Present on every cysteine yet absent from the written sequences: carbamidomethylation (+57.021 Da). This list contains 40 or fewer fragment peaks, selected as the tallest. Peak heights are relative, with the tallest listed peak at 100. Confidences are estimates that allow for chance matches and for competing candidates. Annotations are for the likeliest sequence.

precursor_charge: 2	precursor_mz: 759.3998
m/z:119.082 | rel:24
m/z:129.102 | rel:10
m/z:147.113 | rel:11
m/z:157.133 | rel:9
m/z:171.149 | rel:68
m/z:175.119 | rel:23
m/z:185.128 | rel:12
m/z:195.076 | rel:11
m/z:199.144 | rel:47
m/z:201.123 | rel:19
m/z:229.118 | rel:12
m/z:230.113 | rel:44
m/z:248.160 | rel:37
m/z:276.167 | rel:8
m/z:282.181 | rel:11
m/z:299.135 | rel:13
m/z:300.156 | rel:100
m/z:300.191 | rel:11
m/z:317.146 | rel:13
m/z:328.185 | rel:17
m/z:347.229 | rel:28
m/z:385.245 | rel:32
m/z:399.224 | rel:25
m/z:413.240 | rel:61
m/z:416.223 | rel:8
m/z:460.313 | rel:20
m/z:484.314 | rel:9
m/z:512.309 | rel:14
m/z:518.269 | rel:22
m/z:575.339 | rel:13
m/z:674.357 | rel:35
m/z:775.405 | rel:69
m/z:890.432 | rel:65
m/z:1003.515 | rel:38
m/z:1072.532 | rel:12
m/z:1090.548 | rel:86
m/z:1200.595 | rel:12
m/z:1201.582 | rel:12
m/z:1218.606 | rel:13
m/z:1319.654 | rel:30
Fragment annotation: 171.149 = a2+ | 175.119 = y1+ | 199.144 = b2+ | 201.123 = internal VT | 229.118 = internal LD | 230.113 = internal TQ | 276.167 = y2+ | 282.181 = b3-H2O+ | 299.135 = internal TQS-H2O | 300.191 = b3+ | 317.146 = internal TQS | 518.269 = y4+ | 674.357 = y6+ | 775.405 = y7+ | 890.432 = y8+ | 1003.515 = y9+ | 1072.532 = y10-H2O+ | 1090.548 = y10+ | 1200.595 = y11-H2O+ | 1201.582 = y11-NH3+ | 1218.606 = y11+ | 1319.654 = y12+
Ranking:
1. VVTQSLDTGVNQTR [0.99]
Chemical formula: C62H108N20O24
Monoisotopic mass: 1516.7845 Da
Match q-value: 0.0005
Precursor neutral mass: 1516.785 Da
Stretches of unproven order: G9-V10, N11-Q12

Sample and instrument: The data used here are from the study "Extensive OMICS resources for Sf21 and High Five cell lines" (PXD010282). The study's record names Spodoptera frugiperda and Trichoplusia ni. Recorded for this sample: strain: Sf21; material: cells; extract: tryptic peptides, high pH reversed-phase prefractionated; method: MaxQuant Andromeda peak list, HCD FTMS. Digestion was done with trypsin. Charge deconvolution was applied to those fragments whose charge was readable.